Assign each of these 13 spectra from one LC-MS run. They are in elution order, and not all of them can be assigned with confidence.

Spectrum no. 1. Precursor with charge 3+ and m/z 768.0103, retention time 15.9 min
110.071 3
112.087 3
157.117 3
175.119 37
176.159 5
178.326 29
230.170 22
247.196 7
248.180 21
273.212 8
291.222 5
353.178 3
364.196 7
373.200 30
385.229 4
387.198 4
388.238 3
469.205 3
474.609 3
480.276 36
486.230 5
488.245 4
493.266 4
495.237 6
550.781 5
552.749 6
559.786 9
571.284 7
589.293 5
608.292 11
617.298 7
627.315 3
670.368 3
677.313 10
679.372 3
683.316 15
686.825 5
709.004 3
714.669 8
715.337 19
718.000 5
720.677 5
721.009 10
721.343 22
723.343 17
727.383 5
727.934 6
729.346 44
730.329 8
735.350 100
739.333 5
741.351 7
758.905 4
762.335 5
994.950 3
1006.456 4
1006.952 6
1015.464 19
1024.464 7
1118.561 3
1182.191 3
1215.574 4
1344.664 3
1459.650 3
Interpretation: (+229.16)-ASVRGS(+79.97)SEDDEDTRTPDR
Conf.: likely
Competing matches: (+229.16)-ASVRGSS(+79.97)EDDEDTRTPDR, unlikely
The fragments leave the site open.
Assigned peaks (top candidate): 175.119 is y1, 387.198 is y3, 488.245 is y4, 373.200 is y6 2+, 495.237 is y8 2+, 552.749 is y9 2+, 388.238 is b2, 627.315 is y5-NH3, 727.383 is y6-H2O, 364.196 is y6-H2O 2+, 486.230 is y8-H2O 2+, 385.229 is b6-H3PO4 2+, 493.266 is b8-H3PO4 2+, 550.781 is b9-H3PO4 2+, 1215.574 is b10-H3PO4, 608.292 is b10-H3PO4 2+, 1459.650 is b12-H3PO4, 730.329 is b12-H3PO4 2+, 1015.464 is b17-H3PO4 2+, 273.212 is a1, 735.350 is precursor-H3PO4 3+, 762.335 is precursor-NH3 3+, 112.087 is imm. R-NH3, 230.170 is tag ion

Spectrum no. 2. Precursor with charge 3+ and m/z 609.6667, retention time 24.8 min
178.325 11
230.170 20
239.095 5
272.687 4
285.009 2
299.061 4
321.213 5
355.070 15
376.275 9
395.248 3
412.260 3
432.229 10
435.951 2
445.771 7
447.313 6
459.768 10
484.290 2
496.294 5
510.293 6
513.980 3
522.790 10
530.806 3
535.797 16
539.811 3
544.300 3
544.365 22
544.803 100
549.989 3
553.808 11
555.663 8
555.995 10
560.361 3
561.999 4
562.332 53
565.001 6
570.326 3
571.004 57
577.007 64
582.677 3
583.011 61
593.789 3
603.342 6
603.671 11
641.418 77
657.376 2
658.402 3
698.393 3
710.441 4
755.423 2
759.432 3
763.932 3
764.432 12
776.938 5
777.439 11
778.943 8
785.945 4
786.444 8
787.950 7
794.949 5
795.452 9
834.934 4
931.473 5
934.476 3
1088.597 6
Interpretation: (+229.16)-SDK(+229.16)ETS(+79.97)PPAK(+229.16)
Conf.: probable
Competing matches: (+229.16)-SDK(+229.16)ET(+79.97)SPPAK(+229.16), unlikely
The fragments leave the site open.
Order not shown by the fragments: S1-D2
Assigned peaks (top candidate): 376.275 is y1, 447.313 is y2, 544.365 is y3, 272.687 is y3 2+, 641.418 is y4, 321.213 is y4 2+, 432.229 is b2, 395.248 is b3 2+, 459.768 is b4 2+, 510.293 is b5 2+, 593.789 is b6 2+, 710.441 is y5-H3PO4, 1088.597 is b6-H3PO4, 544.803 is b6-H3PO4 2+, 577.007 is precursor-H3PO4 3+, 230.170 is tag ion

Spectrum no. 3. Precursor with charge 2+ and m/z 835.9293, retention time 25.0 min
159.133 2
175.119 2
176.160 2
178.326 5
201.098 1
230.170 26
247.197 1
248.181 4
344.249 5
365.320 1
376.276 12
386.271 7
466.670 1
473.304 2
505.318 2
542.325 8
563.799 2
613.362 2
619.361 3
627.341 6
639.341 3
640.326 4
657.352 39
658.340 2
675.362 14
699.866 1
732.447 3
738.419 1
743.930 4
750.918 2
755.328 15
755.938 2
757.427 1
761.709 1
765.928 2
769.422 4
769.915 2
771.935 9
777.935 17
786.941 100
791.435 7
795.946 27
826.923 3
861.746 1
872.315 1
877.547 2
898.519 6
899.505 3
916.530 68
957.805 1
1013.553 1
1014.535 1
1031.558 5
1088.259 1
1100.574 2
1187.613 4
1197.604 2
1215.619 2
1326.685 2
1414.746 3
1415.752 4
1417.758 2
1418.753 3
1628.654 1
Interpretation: (+229.16)-RSS(+79.97)DPSLNEK(+229.16)
Conf.: confident
Order not shown by the fragments: P5-S6
Assigned peaks: 376.276 is y1, 505.318 is y2, 619.361 is y3, 732.447 is y4, 916.530 is y6, 1031.558 is y7, 386.271 is b1, 473.304 is b2, 755.328 is b4, 898.519 is y6-H2O, 899.505 is y6-NH3, 1013.553 is y7-H2O, 1014.535 is y7-NH3, 1100.574 is y8-H3PO4, 1187.613 is y9-H3PO4, 542.325 is b3-H3PO4, 657.352 is b4-H3PO4, 1197.604 is b9-H3PO4, 786.941 is precursor-H3PO4 2+, 826.923 is precursor-H2O 2+, 230.170 is tag ion

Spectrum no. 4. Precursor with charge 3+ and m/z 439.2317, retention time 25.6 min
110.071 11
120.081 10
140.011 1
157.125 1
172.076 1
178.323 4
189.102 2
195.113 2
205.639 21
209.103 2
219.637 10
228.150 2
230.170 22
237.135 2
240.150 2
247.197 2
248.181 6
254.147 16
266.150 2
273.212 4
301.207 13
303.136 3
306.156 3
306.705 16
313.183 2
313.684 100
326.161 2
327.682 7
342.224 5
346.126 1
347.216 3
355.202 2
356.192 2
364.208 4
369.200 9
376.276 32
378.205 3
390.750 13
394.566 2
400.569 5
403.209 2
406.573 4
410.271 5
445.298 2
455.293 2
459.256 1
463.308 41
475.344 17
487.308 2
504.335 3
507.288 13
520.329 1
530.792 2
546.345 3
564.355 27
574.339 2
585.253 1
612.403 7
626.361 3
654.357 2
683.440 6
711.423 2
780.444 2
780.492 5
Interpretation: (+229.16)-AHS(+79.97)FTSK(+229.16)
Conf.: confident
Order not shown by the fragments: none
Assigned peaks: 376.276 is y1, 463.308 is y2, 564.355 is y3, 711.423 is y4, 301.207 is b1, 219.637 is b2 2+, 303.136 is b3 2+, 445.298 is y2-H2O, 546.345 is y3-H2O, 780.444 is y5-H3PO4, 459.256 is y6-H3PO4 2+, 507.288 is b3-H3PO4, 254.147 is b3-H3PO4 2+, 654.357 is b4-H3PO4, 327.682 is b4-H3PO4 2+, 378.205 is b5-H3PO4 2+, 273.212 is a1, 410.271 is a2, 406.573 is precursor-H3PO4 3+, 110.071 is imm. H, 120.081 is imm. F, 230.170 is tag ion

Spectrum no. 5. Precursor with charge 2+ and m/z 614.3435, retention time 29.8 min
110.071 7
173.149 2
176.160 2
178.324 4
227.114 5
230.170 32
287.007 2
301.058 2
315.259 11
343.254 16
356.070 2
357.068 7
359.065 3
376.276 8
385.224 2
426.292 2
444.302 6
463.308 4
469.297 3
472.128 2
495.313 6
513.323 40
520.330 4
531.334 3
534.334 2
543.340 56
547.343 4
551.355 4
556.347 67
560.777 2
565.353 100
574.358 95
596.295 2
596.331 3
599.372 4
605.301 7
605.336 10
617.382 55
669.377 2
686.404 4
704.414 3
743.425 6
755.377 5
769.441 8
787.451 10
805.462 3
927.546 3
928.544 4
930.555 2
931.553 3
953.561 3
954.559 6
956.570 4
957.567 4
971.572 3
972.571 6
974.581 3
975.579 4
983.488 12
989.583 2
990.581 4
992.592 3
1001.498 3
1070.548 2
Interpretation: (+229.16)-ITS(+79.97)PGSK(+229.16)
Conf.: confident
Order not shown by the fragments: none
Assigned peaks: 376.276 is y1, 463.308 is y2, 520.330 is y3, 617.382 is y4, 343.254 is b1, 444.302 is b2, 599.372 is y4-H2O, 686.404 is y5-H3PO4, 787.451 is y6-H3PO4, 426.292 is b2-H2O, 513.323 is b3-H3PO4, 315.259 is a1, 565.353 is precursor-H3PO4 2+, 605.336 is precursor-H2O 2+, 230.170 is tag ion

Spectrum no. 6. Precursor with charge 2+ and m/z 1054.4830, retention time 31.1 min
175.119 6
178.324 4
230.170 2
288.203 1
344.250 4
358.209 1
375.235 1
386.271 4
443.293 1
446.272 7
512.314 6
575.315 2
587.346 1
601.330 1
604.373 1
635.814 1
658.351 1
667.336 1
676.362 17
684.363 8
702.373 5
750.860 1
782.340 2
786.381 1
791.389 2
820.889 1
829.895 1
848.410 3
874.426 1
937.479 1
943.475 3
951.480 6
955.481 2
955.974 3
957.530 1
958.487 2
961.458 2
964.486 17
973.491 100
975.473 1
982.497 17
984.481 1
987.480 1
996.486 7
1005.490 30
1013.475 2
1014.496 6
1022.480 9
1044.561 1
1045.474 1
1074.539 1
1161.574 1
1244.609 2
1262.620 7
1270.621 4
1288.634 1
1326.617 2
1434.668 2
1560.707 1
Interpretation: (+229.16)-RGS(+79.97)GDTSISM(+15.99)DTEASIR
Conf.: probable
Competing matches: (+229.16)-RGSGDTS(+79.97)ISM(+15.99)DTEASIR, unlikely
The fragments leave the site open.
Order not shown by the fragments: S3-D5, T6-M10
Assigned peaks (top candidate): 175.119 is y1, 288.203 is y2, 375.235 is y3, 446.272 is y4, 575.315 is y5, 676.362 is y6, 791.389 is y7, 1326.617 is y12, 386.271 is b1, 443.293 is b2, 782.340 is b5, 358.209 is y3-NH3, 658.351 is y6-H2O, 874.426 is y8-CH4SO, 961.458 is y9-CH4SO, 1074.539 is y10-CH4SO, 1161.574 is y11-CH4SO, 1262.620 is y12-CH4SO, 1434.668 is y14-CH4SO, 512.314 is b3-H3PO4, 684.363 is b5-H3PO4, 1005.490 is precursor-H3PO4 2+, 1022.480 is precursor-CH4SO 2+, 1045.474 is precursor-H2O 2+, 230.170 is tag ion

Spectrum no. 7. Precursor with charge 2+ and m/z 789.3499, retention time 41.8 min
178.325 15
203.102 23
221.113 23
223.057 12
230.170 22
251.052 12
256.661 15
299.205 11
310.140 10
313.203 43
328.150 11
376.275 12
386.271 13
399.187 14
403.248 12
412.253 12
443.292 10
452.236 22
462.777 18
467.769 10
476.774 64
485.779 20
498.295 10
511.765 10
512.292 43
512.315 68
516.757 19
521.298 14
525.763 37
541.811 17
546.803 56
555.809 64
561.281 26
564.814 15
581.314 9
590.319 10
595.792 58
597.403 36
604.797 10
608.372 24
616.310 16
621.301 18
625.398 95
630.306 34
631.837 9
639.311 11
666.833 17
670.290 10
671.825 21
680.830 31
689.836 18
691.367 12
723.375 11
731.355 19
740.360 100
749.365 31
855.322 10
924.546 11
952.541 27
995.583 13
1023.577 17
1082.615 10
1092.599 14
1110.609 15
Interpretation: (+229.16)-RGS(+79.97)LPTEASC(+45.99)TT
Conf.: confident
Order not shown by the fragments: S3-L4, P5-E7
Assigned peaks: 221.113 is y2, 855.322 is y8, 386.271 is b1, 443.292 is b2, 723.375 is b4, 525.763 is b7 2+, 561.281 is b8 2+, 604.797 is b9 2+, 203.102 is y2-H2O, 512.315 is b3-H3PO4, 625.398 is b4-H3PO4, 412.253 is b6-H3PO4 2+, 452.236 is b6-H2O 2+, 952.541 is b7-H3PO4, 476.774 is b7-H3PO4 2+, 516.757 is b7-H2O 2+, 1023.577 is b8-H3PO4, 512.292 is b8-H3PO4 2+, 1110.609 is b9-H3PO4, 555.809 is b9-H3PO4 2+, 595.792 is b9-H2O 2+, 630.306 is b10-H3PO4 2+, 670.290 is b10-H2O 2+, 680.830 is b11-H3PO4 2+, 740.360 is precursor-H3PO4 2+, 223.057 is int. C(+45.99)T-CO, 251.052 is int. C(+45.99)T, 310.140 is int. PTE-H2O, 328.150 is int. PTE, 399.187 is int. PTEA, 230.170 is tag ion

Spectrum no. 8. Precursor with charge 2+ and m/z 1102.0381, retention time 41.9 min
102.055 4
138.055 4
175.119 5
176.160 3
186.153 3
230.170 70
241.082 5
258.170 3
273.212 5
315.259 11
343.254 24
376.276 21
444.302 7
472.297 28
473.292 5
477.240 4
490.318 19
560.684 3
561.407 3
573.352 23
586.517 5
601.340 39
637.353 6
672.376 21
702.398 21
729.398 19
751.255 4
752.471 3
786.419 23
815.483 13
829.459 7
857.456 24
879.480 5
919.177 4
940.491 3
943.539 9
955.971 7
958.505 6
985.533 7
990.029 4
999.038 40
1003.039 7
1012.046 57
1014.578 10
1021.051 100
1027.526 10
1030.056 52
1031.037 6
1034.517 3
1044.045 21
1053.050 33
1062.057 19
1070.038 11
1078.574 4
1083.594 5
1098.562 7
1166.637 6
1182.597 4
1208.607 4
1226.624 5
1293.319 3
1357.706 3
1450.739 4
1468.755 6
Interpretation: (+229.16)-LEEAGGATS(+79.97)AQIEM(+15.99)NK(+229.16)
Conf.: probable
Order not shown by the fragments: A10-Q11, I12-E13
Assigned peaks: 376.276 is y1, 490.318 is y2, 637.353 is y3, 879.480 is y5, 1078.574 is y7, 343.254 is b1, 472.297 is b2, 601.340 is b3, 672.376 is b4, 729.398 is b5, 786.419 is b6, 857.456 is b7, 958.505 is b8, 473.292 is y2-NH3, 573.352 is y3-CH4SO, 702.398 is y4-CH4SO, 815.483 is y5-CH4SO, 943.539 is y6-CH4SO, 1014.578 is y7-CH4SO, 940.491 is b8-H2O, 1027.526 is b9-H3PO4, 1098.562 is b10-H3PO4, 1226.624 is b11-H3PO4, 1468.755 is b13-H3PO4, 315.259 is a1, 444.302 is a2, 829.459 is a7, 1053.050 is precursor-H3PO4 2+, 1070.038 is precursor-CH4SO 2+, 102.055 is imm. E, 230.170 is tag ion

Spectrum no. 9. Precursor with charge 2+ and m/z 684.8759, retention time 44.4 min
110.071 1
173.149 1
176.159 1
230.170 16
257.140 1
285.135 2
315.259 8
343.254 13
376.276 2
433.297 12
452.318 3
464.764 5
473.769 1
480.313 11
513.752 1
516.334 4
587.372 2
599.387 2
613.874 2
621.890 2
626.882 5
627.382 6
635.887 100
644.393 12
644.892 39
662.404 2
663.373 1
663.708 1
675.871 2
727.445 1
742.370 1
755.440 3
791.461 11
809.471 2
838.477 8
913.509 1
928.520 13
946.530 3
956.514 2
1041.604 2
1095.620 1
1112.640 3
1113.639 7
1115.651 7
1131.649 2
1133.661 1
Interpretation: (+229.16)-IHFGAT(+79.97)GK(+229.16)
Conf.: confident
Order not shown by the fragments: G4-A5
Assigned peaks: 376.276 is y1, 433.297 is y2, 742.370 is y5, 513.752 is y7 2+, 343.254 is b1, 480.313 is b2, 627.382 is b3, 755.440 is b5, 516.334 is y3-H3PO4, 587.372 is y4-H3PO4, 644.393 is y5-H3PO4, 791.461 is y6-H3PO4, 928.520 is y7-H3PO4, 464.764 is y7-H3PO4 2+, 838.477 is b6-H3PO4, 315.259 is a1, 452.318 is a2, 599.387 is a3, 727.445 is a5, 635.887 is precursor-H3PO4 2+, 675.871 is precursor-H2O 2+, 257.140 is int. HF-CO, 285.135 is int. HF, 110.071 is imm. H, 230.170 is tag ion

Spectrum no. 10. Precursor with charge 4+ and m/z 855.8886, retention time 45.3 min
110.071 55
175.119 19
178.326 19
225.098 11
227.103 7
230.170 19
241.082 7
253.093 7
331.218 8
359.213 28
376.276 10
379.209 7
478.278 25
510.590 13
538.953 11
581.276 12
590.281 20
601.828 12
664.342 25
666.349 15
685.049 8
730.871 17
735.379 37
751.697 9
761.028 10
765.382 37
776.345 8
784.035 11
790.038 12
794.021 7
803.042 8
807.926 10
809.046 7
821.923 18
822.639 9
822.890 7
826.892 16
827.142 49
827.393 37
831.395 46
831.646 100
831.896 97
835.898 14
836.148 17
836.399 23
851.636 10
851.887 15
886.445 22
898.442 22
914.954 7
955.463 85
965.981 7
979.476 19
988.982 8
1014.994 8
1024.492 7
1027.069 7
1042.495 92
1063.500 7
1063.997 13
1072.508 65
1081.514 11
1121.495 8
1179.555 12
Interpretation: (+229.16)-EPERPVQHEES(+79.97)IEGEADHSGYAGEVGFR
Conf.: confident
Order not shown by the fragments: P2-H8, S11-E13, G14-D17, G23-E24, G26-F27
Assigned peaks: 175.119 is y1, 379.209 is y3, 478.278 is y4, 664.342 is y6, 735.379 is y7, 898.442 is y8, 955.463 is y9, 1042.495 is y10, 1179.555 is y11, 590.281 is y11 2+, 776.345 is y15 2+, 359.213 is b1, 601.828 is b8 2+, 666.349 is b9 2+, 730.871 is b10 2+, 1121.495 is b17 2+, 1024.492 is y10-H2O, 581.276 is y11-H2O 2+, 765.382 is b11-H3PO4 2+, 821.923 is b12-H3PO4 2+, 886.445 is b13-H3PO4 2+, 914.954 is b14-H3PO4 2+, 979.476 is b15-H3PO4 2+, 1014.994 is b16-H3PO4 2+, 1072.508 is b17-H3PO4 2+, 331.218 is a1, 831.395 is precursor-H3PO4 4+, 851.636 is precursor-NH3 4+, 225.098 is int. HS, 227.103 is int. PE, 253.093 is int. DH, 110.071 is imm. H, 230.170 is tag ion, 831.646 is precursor-H3PO4 4+ isotope, 831.896 is precursor-H3PO4 4+ 2nd isotope, 851.887 is precursor-NH3 4+ isotope

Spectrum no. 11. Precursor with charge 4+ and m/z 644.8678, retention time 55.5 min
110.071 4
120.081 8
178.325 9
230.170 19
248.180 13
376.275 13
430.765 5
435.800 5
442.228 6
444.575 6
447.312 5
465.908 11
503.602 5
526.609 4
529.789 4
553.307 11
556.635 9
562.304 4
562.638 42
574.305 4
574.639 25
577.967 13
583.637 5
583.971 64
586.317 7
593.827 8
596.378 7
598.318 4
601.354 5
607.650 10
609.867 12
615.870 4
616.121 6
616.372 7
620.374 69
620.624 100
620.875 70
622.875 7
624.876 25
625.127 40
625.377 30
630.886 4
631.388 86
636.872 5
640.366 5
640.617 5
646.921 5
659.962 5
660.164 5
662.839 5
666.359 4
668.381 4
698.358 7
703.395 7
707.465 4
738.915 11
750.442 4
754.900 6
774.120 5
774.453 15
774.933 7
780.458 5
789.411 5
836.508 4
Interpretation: (+229.16)-K(+229.16)GSEQES(+79.97)VK(+229.16)EFLAK(+229.16)
Conf.: probable
Competing matches: (+229.16)-K(+229.16)GS(+79.97)EQESVK(+229.16)EFLAK(+229.16), unlikely
The fragments leave the site open.
Order not shown by the fragments: K1-E4, Q5-S7, V8-K9, F11-L12
Assigned peaks (top candidate): 376.275 is y1, 447.312 is y2, 707.465 is y4, 836.508 is y5, 646.921 is y7 2+, 430.765 is b4 2+, 593.827 is b7-H3PO4 2+, 620.374 is precursor-H3PO4 4+, 640.366 is precursor-H2O 4+, 640.617 is precursor-NH3 4+, 120.081 is imm. F, 230.170 is tag ion, 620.624 is precursor-H3PO4 4+ isotope, 620.875 is precursor-H3PO4 4+ 2nd isotope

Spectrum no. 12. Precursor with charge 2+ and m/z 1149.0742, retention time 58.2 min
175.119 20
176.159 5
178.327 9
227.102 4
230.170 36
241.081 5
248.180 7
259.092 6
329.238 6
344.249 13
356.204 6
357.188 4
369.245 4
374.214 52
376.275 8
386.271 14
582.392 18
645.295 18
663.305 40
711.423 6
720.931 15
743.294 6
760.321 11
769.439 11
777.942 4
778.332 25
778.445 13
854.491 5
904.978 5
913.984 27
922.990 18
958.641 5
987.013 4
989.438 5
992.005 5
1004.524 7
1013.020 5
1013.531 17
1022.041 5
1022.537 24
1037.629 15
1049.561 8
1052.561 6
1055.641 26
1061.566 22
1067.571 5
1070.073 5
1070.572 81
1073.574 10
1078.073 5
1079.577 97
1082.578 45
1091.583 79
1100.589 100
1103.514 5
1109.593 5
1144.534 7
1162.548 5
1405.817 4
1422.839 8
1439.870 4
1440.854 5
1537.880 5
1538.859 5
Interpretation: (+229.16)-RLTGGLLDRLDDS(+79.97)SDQAR
Conf.: possible
Competing matches: (+229.16)-RLTGGLLDRLDDSS(+79.97)DQAR, unlikely; (+229.16)-RLT(+79.97)GGLLDRLDDSSDQAR, unlikely
The fragments leave the site open.
Assigned peaks (top candidate): 175.119 is y1, 374.214 is y3, 386.271 is b1, 1055.641 is b8, 777.942 is b12 2+, 356.204 is y3-H2O, 357.188 is y3-NH3, 645.295 is y6-H3PO4, 760.321 is y7-H3PO4, 1144.534 is y10-H3PO4, 582.392 is b3-H2O, 1037.629 is b8-H2O, 711.423 is b11-H2O 2+, 230.170 is tag ion

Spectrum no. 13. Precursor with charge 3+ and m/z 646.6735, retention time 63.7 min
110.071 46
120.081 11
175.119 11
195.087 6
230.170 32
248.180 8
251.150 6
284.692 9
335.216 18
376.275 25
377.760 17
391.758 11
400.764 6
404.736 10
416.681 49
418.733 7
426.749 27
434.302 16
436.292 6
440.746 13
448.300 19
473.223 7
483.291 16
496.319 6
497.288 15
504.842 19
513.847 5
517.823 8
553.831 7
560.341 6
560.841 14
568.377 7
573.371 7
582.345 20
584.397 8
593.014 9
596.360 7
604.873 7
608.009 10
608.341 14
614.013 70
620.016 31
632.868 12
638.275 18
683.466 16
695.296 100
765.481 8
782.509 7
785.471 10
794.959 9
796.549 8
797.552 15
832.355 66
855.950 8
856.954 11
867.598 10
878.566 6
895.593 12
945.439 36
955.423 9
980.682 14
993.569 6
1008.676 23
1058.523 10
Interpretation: (+229.16)-RLS(+79.97)TLILHGGGTVC(+45.99)R
Conf.: probable
Order not shown by the fragments: R1-L5, G10-C14
Assigned peaks: 175.119 is y1, 638.275 is y6, 695.296 is y7, 832.355 is y8, 416.681 is y8 2+, 945.439 is y9, 473.223 is y9 2+, 1058.523 is y10, 440.746 is b5 2+, 993.569 is b6, 497.288 is b6 2+, 553.831 is b7 2+, 568.377 is b3-H3PO4, 284.692 is b3-H3PO4 2+, 335.216 is b4-H3PO4 2+, 782.509 is b5-H3PO4, 391.758 is b5-H3PO4 2+, 895.593 is b6-H3PO4, 448.300 is b6-H3PO4 2+, 1008.676 is b7-H3PO4, 504.842 is b7-H3PO4 2+, 573.371 is b8-H3PO4 2+, 614.013 is precursor-H3PO4 3+, 195.087 is int. HG, 251.150 is int. LH, 110.071 is imm. H, 230.170 is tag ion

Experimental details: This one is from Mus musculus. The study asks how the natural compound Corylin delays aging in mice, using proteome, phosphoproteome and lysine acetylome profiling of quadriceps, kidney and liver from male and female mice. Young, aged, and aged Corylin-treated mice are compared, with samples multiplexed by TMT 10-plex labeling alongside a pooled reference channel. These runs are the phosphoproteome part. Conditions of this sample: strain: C57BL/6J; material: quadriceps muscle; extract: TiO2 phosphopeptide enrichment (acetyl-lysine flow-through); sex: male; mixed groups: young, aged, aged + Corylin, pooled reference. The digestion used trypsin. The instrument in this experiment was Orbitrap Fusion Lumos.